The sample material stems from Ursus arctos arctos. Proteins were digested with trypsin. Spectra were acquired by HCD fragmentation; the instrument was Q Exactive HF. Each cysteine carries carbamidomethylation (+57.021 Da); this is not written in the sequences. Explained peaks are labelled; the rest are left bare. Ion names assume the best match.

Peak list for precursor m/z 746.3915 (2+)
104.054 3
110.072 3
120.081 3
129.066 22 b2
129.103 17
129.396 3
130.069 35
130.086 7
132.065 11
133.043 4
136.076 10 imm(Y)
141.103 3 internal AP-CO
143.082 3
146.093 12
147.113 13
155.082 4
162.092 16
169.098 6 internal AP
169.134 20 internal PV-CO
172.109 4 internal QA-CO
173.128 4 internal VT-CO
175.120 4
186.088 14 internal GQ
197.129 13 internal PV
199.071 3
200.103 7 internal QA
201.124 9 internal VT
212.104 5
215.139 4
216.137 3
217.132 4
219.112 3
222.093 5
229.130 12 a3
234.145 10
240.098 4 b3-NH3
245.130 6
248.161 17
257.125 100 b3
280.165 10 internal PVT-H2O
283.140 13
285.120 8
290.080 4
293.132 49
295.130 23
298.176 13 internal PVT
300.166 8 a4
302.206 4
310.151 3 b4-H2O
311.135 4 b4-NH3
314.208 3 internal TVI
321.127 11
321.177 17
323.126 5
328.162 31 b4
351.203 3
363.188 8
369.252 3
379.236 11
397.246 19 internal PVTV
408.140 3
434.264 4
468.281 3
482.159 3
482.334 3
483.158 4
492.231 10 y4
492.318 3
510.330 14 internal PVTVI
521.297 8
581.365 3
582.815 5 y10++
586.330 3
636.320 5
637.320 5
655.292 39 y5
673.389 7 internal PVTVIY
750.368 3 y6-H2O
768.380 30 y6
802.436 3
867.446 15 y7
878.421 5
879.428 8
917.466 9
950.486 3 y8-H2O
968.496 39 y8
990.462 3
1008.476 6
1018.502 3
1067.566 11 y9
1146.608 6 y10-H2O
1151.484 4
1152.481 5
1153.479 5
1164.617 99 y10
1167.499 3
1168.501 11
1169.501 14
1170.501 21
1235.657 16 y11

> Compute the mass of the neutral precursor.
1490.768 Da, which is the difference m/z − 1.00728 multiplied by 2.

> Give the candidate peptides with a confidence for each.
AGQAPVTVIYKDTE (99%)

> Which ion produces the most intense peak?
The identity of the m/z 257.125 peak is b3: the first 3 residues (AGQ), charge 1+.

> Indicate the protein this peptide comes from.
Ig-like domain-containing protein (A0A452RK11, Ursus americanus), residues 58 to 71 (other genes whose proteins hold it: 2).

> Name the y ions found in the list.
y4, y5, y6, y7, y8, y9, y10 and y11.